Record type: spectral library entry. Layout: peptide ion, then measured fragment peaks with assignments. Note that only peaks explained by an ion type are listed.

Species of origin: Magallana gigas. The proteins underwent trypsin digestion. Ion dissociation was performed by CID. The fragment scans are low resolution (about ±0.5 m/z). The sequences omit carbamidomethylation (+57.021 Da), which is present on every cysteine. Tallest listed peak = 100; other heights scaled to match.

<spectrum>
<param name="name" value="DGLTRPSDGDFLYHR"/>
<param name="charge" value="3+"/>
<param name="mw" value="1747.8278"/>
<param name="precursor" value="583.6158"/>
<peak_mz>312.29 368.43 454.39 475.29 476.27 498.64 543.36 545.49 555.45 588.36 719.52 732.62 735.47 788.18 789.08 842.48 1014.43 1015.42 1161.54</peak_mz>
<y>10 22 30 75 17 7 16 80 10 8 11 100 16 19 24 15 18 12 11</y>
<label>"y(2)" "y(5)²⁺" "y(7)²⁺" "y(3)" "y(3) iso1" "b(10)-H2O²⁺" "b(5)" "y(14)³⁺" "y(9)²⁺" "y(4)" "b(13)²⁺" "y(12)²⁺" "y(5)" "b(14)²⁺" "y(13)²⁺" "b(8)" "b(10)" "b(10) iso1" "b(11)"</label>
</spectrum>
Conf.: firm, 99%

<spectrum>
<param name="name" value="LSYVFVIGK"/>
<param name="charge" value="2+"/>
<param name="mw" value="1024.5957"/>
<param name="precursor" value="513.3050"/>
<peak_mz>173.14 201.12 317.31 346.23 364.26 398.28 413.40 416.36 445.37 463.19 504.06 563.34 564.47 610.43 662.43 663.47 691.50 709.40 822.45 825.46 826.47 912.50</peak_mz>
<y>7 18 7 11 7 7 20 10 7 23 100 43 10 7 57 6 6 15 8 94 20 19</y>
<label>"a(2)" "b(2)" "y(3)" "b(3)-H2O" "b(3)" "y(4)-H2O" "y(7)²⁺" "y(4)" "b(4)-H2O" "b(4)" "precursor-H2O²⁺" "y(5)" "y(5) iso1" "b(5)" "y(6)" "y(6) iso1" "b(6)-H2O" "b(6)" "b(7)" "y(7)" "y(7) iso1" "y(8)"</label>
</spectrum>
Conf.: firm, 99%